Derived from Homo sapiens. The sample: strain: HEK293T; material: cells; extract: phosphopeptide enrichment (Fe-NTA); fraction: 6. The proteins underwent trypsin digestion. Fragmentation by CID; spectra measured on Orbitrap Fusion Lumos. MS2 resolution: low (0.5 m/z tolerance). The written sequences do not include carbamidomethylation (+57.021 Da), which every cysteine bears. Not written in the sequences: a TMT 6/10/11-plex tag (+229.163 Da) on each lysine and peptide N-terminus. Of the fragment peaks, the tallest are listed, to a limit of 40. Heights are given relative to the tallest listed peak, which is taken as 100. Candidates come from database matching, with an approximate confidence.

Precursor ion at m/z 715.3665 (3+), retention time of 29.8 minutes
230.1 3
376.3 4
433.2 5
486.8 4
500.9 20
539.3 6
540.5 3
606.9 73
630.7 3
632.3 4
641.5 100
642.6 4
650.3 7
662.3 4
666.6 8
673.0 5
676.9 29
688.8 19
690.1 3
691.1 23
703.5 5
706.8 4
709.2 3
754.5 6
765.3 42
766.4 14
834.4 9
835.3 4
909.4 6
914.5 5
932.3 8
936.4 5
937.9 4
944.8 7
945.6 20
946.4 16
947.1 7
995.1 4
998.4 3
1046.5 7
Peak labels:
- y1, 376.3
- b4++, 500.9
- y2, 539.3
- b6++, 606.9
- b7-H3PO4++, 641.5
- y3-H2O, 650.3
- b9-H3PO4++, 754.5
- y4, 765.3
- y4 isotope, 766.4
- y5-H3PO4, 834.4
- y5-H3PO4 isotope, 835.3
- y5, 932.3
- y7-H3PO4, 1046.5
Match: SYYKPDS(ph)PEYK, near certain
Mods: phosphorylation on S7 | Calculated monoisotopic mass: 2143.0847 Da | Precursor error: -3.3 ppm | Explained intensity: 59% | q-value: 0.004 | Source protein: Protein polybromo-1 (PBRM1, Q86U86) | Location: 125-135 | Organism: Homo sapiens | Measured neutral mass: 2143.078 Da